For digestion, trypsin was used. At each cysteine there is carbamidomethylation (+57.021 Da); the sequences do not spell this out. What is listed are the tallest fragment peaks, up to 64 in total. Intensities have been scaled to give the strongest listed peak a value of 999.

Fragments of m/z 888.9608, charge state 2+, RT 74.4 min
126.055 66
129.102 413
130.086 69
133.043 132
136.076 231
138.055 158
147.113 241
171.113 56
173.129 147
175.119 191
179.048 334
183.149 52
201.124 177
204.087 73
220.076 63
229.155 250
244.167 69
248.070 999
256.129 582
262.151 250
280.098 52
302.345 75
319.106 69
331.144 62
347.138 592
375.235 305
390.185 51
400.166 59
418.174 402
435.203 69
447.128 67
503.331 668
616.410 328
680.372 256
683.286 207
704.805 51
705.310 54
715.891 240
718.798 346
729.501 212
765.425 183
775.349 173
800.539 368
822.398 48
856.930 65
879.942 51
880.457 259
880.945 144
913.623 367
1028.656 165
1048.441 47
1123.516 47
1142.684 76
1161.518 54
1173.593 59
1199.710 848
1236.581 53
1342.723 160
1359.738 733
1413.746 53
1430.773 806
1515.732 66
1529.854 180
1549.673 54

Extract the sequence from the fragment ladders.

Since the precursor at m/z 888.9608 has charge 2+, its neutral mass is 1775.907 Da.

y ladder, read from the C-terminal end, beginning with water plus a proton (19.018):
y1 175.119: +156.101 = R
y2 262.151: +87.032 = S
y3 375.235: +113.084 = L/I
y4 503.331: +128.096 = K
y5 616.410: +113.079 = L/I
y6 729.501: +113.091 = L/I
y7 800.539: +71.038 = A
y8 913.623: +113.084 = L/I
y9 1028.656: +115.033 = D
y10 1142.684: +114.028 = N
y11 1199.710: +57.026 = G
y12 1359.738: +160.028 = C(+57.02)
y13 1430.773: +71.035 = A
y14 1529.854: +99.081 = V
Gap from the last y ion to MH+: 247.06 = a gap (could be C(+57.02) + S, in either order)

b fragments, read from the N-terminus, starting with one proton (1.007):
b2 248.070: +247.063 = a gap (could be C(+57.02) + S, in either order)
b3 347.138: +99.068 = V
b4 418.174: +71.036 = A
b(n) 1161.518: +743.344 = a stretch of undetermined residues

Result: <247.063>VACGNDLALLKLSR, incomplete where a mass is shown. L = Leu or Ile.

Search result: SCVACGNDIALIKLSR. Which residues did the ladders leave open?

SC[+57.0215] weighs 247.063, for the gap of 247.063.
The peptide's calculated mass is 1775.902 Da.

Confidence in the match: firm
What each peak is:
ion	m/z
imm. C(cam)	133.043
int VA	171.113
int LS-CO	173.129
y1	175.119
int LS	201.124
a2	220.076
b2	248.070
y2	262.151
int CVA	331.144
b3	347.138
y3	375.235
b4-H2O	400.166
b4	418.174
int CGND	447.128
y4	503.331
y5	616.410
y12++	680.372
y13++	715.891
y6	729.501
y14++	765.425
y7	800.539
precursor-H2O++	879.942
precursor-NH3++	880.457
y8	913.623
y9	1028.656
y10	1142.684
b11	1161.518
y11	1199.710
y12-NH3	1342.723
y12	1359.738
y13-NH3	1413.746
y13	1430.773
y14	1529.854